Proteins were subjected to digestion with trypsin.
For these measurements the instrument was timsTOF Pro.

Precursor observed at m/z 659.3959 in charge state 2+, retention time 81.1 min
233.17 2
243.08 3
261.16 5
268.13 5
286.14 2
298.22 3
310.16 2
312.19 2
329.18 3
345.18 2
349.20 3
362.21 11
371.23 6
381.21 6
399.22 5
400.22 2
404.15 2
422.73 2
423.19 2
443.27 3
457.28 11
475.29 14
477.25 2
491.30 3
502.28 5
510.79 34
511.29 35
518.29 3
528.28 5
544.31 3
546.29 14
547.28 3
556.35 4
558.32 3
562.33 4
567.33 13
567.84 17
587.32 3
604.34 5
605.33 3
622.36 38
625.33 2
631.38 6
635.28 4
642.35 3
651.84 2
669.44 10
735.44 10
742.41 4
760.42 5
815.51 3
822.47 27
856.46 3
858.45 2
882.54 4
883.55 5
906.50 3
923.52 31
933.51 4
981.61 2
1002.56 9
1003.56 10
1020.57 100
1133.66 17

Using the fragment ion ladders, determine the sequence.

Taking the precursor at m/z 659.3959 with its charge of 2+, we get a neutral mass of 1316.777 Da.

y ions, from the C-terminus, starting at water plus a proton (19.018):
y2 261.16: +242.14 = a mass that would fit E + L/I, or K + N
y3 362.21: +101.05 = T
y4 475.29: +113.08 = L/I
y5 622.36: +147.07 = F
y6 735.44: +113.08 = L/I
y7 822.47: +87.03 = S
y8 923.52: +101.05 = T
y9 1020.57: +97.05 = P
y10 1133.66: +113.09 = L/I
Last y ion to whole peptide (MH+): 184.12 = a mass that would fit A + L/I

These singly charged ions give only part of the sequence: [184.12]LPTSLFLT[242.14]. Read L as L or I.

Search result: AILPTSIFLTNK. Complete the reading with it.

184.12 Da is AI, whose residues add up to 184.121.
242.14 Da is NK, whose residues add up to 242.138.
The peptide's calculated mass is 1316.770 Da.

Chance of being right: 99%
Annotation:
  261.16 y2
  298.22 b3
  312.19 internal LPT
  329.18 internal LTN
  345.18 y3-NH3
  362.21 y3
  399.22 internal LPTS
  457.28 y4-H2O
  475.29 y4
  502.28 y9-NH3(2+)
  510.79 y9(2+)
  511.29 y9(2+)+i
  546.29 internal PTSIF
  558.32 y10-H2O(2+)
  567.33 y10(2+)
  567.84 y10(2+)+i
  604.34 y5-H2O
  605.33 y5-NH3
  622.36 y5
  735.44 y6
  822.47 y7
  906.50 y8-NH3
  923.52 y8
  1002.56 y9-H2O
  1003.56 y9-H2O+i
  1020.57 y9
  1133.66 y10